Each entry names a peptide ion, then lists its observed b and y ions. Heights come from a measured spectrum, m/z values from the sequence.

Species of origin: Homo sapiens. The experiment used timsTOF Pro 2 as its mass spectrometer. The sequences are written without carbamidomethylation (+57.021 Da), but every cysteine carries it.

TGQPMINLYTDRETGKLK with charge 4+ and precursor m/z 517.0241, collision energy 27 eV
moz=384.188; y=473; ion=b4
moz=473.769; y=49; ion=y8++
moz=515.228; y=258; ion=b5
moz=524.293; y=239; ion=y9++
moz=605.825; y=265; ion=y10++
moz=628.312; y=117; ion=b6
moz=662.367; y=342; ion=y11++
moz=695.843; y=239; ion=b12++
moz=719.388; y=1000; ion=y12++
moz=742.355; y=192; ion=b7
moz=775.930; y=319; ion=y13++
moz=841.451; y=204; ion=y14++
moz=855.439; y=138; ion=b8
moz=1047.579; y=115; ion=y9

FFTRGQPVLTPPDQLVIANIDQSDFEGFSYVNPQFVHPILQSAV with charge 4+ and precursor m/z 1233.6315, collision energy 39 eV
moz=404.214; y=424; ion=y4
moz=574.317; y=788; ion=b10++
moz=668.375; y=898; ion=y12++
moz=725.396; y=652; ion=y13++
moz=864.494; y=458; ion=y8
moz=933.494; y=398; ion=b8
moz=1048.070; y=864; ion=b19++
moz=1104.612; y=1000; ion=b20++
moz=1335.742; y=771; ion=y12
moz=1449.785; y=636; ion=y13

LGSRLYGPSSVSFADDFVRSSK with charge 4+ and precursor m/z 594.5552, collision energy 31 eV
moz=321.177; y=159; ion=y3
moz=362.211; y=166; ion=y6++
moz=374.211; y=153; ion=b7++
moz=422.737; y=191; ion=b8++
moz=466.253; y=160; ion=b9++
moz=477.238; y=201; ion=y8++
moz=477.278; y=130; ion=y4
moz=509.769; y=223; ion=b10++
moz=512.757; y=166; ion=y9++
moz=527.330; y=135; ion=b5
moz=559.304; y=123; ion=b11++
moz=576.346; y=157; ion=y5
moz=586.291; y=396; ion=y10++
moz=602.820; y=221; ion=b12++
moz=629.807; y=1000; ion=y11++
moz=679.341; y=219; ion=y12++
moz=690.393; y=173; ion=b6
moz=711.872; y=198; ion=b14++
moz=722.857; y=212; ion=y13++
moz=723.415; y=483; ion=y6
moz=747.415; y=355; ion=b7
moz=766.373; y=182; ion=y14++
moz=814.899; y=144; ion=y15++
moz=838.442; y=32; ion=y7
moz=843.410; y=135; ion=y16++
moz=924.942; y=232; ion=y17++
moz=931.500; y=16; ion=b9
moz=953.469; y=337; ion=y8
moz=1018.532; y=155; ion=b10
moz=1024.506; y=194; ion=y9
moz=1117.600; y=137; ion=b11
moz=1171.574; y=218; ion=y10
moz=1204.632; y=71; ion=b12
moz=1258.606; y=109; ion=y11
moz=1357.675; y=68; ion=y12